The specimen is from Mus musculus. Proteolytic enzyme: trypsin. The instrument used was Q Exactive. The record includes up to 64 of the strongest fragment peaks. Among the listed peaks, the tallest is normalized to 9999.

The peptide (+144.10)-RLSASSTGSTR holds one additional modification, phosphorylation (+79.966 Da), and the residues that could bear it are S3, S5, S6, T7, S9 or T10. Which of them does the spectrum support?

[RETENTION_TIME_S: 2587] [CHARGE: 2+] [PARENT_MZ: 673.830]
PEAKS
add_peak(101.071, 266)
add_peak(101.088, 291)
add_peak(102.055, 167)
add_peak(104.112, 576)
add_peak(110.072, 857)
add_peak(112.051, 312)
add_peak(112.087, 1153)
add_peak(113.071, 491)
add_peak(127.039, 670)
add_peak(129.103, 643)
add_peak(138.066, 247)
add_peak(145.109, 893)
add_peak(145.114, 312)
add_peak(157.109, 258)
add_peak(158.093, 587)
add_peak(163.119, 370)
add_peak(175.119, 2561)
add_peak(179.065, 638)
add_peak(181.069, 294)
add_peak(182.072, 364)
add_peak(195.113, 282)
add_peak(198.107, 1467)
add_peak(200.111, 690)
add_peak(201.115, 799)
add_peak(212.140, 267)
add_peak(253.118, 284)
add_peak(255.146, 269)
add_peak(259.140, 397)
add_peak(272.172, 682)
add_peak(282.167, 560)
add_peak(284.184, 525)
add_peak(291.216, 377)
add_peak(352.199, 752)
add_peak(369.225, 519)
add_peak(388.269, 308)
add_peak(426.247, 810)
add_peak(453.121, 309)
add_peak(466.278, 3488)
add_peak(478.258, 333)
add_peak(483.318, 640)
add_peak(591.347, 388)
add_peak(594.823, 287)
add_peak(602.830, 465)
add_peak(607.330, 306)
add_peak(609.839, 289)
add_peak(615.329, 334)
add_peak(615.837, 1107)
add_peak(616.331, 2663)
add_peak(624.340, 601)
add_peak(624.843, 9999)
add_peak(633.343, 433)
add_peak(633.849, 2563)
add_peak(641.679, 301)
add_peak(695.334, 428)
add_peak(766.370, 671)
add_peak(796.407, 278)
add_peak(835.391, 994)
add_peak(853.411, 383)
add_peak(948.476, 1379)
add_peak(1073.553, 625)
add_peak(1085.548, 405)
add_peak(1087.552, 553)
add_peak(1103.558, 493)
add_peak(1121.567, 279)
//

Modification site S3, peptide (+144.10)-RLS(+79.97)ASSTGSTR. What is seen for y7 at 695.334 and y8 at 766.370 fits S3 and does not fit S5. Placement on S3 fits y7 at 695.334 and y8 at 766.370; placement on S6 does not. The signal assigned to y7 at 695.334 and y8 at 766.370 is compatible with S3 and not with T7.

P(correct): 98%
Fragment assignments: {"112.087": "immonium R-NH3", "145.109": "whole tag", "157.109": "y1-H2O", "158.093": "y1-NH3", "175.119": "y1", "259.140": "y2-NH3", "483.318": "b3-H3PO4", "624.843": "parent-H3PO4++", "695.334": "y7", "766.370": "y8", "835.391": "y9-H3PO4", "948.476": "y10-H3PO4"}